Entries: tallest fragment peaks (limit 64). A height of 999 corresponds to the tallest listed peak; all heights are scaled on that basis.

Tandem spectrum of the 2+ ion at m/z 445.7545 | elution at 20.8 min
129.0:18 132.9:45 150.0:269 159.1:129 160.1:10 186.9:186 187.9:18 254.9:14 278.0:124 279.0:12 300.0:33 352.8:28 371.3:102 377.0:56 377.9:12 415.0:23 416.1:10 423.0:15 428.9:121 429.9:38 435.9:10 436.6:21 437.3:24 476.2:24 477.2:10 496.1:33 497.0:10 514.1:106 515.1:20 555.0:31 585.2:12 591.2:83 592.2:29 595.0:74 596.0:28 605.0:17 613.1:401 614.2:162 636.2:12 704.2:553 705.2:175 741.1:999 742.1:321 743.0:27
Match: SVLDVVKM
Certainty: 99%
Backbone bonds with an ion: 6 of 7
Ions assigned:
741.1 b7
704.2 y6
613.1 b6
742.1 b7 isotope
150.0 y1
186.9 b2
705.2 y6 isotope
614.2 b6 isotope
278.0 y2
514.1 b5
371.3 b7++
591.2 y5
377.0 y3
496.1 b5-H2O
300.0 b3
592.2 y5 isotope
476.2 y4
415.0 b4
436.6 prec-H2O++
515.1 b5 isotope
377.9 y3 isotope
477.2 y4 isotope
497.0 b5-H2O isotope

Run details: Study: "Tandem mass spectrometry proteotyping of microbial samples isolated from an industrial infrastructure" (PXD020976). Microbial isolates from water of two industrial radionuclide storage pools were cultured and identified by tandem mass spectrometry proteotyping (phylopeptidomics). Each isolate proteome was analysed to determine its taxonomy, with no experimental comparison between conditions. The enzyme used for digestion was trypsin. The mass spectrometer used for acquisition was LTQ Orbitrap. Fragment masses are of low resolution, good to about 0.5 m/z.